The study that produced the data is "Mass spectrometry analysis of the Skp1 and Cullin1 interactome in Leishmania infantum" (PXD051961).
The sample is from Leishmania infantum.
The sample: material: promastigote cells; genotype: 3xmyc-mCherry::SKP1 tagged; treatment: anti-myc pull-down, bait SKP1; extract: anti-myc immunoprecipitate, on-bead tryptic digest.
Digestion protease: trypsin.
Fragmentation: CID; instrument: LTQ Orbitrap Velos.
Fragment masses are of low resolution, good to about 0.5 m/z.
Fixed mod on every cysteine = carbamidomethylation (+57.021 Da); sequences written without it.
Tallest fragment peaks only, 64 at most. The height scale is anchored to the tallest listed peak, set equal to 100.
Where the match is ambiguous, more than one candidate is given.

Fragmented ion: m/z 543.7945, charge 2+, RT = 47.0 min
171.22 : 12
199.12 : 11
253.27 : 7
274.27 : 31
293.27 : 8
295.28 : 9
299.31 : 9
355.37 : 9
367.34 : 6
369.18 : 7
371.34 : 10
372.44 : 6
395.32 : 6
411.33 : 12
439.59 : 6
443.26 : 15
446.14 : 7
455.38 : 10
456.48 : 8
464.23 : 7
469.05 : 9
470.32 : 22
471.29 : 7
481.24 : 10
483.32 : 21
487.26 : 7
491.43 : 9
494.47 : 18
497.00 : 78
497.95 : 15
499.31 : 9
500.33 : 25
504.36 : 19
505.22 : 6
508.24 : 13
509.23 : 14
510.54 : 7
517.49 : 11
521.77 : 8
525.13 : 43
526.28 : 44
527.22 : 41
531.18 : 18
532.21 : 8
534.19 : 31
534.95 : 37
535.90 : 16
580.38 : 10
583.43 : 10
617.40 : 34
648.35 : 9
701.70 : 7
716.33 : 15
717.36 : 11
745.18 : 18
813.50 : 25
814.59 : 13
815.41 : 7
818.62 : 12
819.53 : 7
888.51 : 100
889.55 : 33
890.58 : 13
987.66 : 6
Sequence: VVGDVLDDVR, very strong
Elemental formula: C46H79N13O17
Monoisotopic mass: 1085.5717 Da
Precursor error: +2.5 ppm
Matched intensity: 39%
Backbone bonds with an ion: 6 of 9
Protein: 60S_ribosomal_protein_L18_-_putative (LINF_130010500, A0A6L0XU90)
Position in protein: 89-98
Organism: Leishmania infantum
Measured neutral mass: 1085.574 Da
Matched peaks: 274.27 y2 +VR, 504.36 y4 +DD, 617.40 y5 +L, 716.33 y6 +V, 888.51 y8 +GD, 987.66 y9 +V, 494.47 y9++, 199.12 b2 +VV, 371.34 b4 +GD, 470.32 b5 +V, 583.43 b6 +L, 813.50 b8 +DD, 487.26 y4-NH3, 171.22 a2, 534.95 precursor-H2O++, 471.29 b5 M+1, 505.22 y4 M+1, 814.59 b8 M+1, 889.55 y8 M+1